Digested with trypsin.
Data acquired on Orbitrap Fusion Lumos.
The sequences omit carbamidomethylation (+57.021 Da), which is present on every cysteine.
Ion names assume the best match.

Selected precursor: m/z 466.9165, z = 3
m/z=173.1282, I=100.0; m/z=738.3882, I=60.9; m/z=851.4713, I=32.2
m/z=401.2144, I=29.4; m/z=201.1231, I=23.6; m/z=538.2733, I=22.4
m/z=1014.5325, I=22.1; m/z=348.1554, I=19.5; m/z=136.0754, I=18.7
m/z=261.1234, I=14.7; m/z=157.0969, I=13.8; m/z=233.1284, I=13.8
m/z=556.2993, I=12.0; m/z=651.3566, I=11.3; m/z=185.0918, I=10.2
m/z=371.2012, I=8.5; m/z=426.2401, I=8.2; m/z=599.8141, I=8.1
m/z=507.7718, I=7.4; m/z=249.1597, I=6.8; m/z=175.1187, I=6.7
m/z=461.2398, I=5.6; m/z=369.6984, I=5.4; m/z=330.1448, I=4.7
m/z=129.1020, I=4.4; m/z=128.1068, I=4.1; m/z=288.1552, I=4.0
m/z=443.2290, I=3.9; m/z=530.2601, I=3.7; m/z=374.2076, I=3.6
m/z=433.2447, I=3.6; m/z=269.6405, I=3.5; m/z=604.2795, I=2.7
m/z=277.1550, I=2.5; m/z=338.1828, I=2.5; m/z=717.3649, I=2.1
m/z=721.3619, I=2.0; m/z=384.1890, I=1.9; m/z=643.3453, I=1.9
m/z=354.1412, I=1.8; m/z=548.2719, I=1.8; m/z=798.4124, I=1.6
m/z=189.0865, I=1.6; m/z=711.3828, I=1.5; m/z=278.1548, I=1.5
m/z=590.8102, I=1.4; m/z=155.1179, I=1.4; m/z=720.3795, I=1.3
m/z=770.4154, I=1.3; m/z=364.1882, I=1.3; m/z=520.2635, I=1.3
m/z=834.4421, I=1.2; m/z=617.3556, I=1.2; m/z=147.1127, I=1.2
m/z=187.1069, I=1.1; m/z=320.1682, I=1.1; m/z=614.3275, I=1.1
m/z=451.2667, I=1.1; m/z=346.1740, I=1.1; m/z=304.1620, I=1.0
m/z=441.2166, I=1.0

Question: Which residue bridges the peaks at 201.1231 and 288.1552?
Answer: The gap comes to 87.0321. The residue that fits is serine (S), residue mass 87.0320.

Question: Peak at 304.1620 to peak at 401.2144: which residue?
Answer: The match is proline (P): gap 97.0524, residue mass 97.0528.

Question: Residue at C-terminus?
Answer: Arginine [R].

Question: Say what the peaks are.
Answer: 136.0754 imm(Y), 157.0969 int SP-CO, 173.1282 a2, 175.1187 y1, 185.0918 int SP, 187.1069 int VS, 201.1231 b2, 249.1597 int YI-CO, 261.1234 y4-NH3^2+, 269.6405 y4^2+, 277.1550 int YI, 288.1552 b3, 304.1620 y2, 330.1448 int SPY-H2O, 338.1828 int SIH, 346.1740 int YIS-H2O, 348.1554 int SPY, 364.1882 int YIS, 369.6984 y6^2+, 371.2012 y9^3+, 374.2076 int PYI, 384.1890 y3-NH3, 401.2144 y3, 426.2401 y7^2+, 451.2667 int ISIH, 461.2398 p-NH3^3+, 507.7718 y8^2+, 520.2635 y4-H2O, 530.2601 b5-H2O, 538.2733 y4, 548.2719 b5, 556.2993 y9^2+, 590.8102 y10-H2O^2+, 599.8141 y10^2+, 643.3453 b6-H2O, 651.3566 y5, 711.3828 int PYISIH, 720.3795 y6-H2O, 721.3619 y6-NH3, 738.3882 y6, 834.4421 y7-NH3, 851.4713 y7, 1014.5325 y8

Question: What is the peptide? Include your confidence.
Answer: TVSPYISIHPER - very strong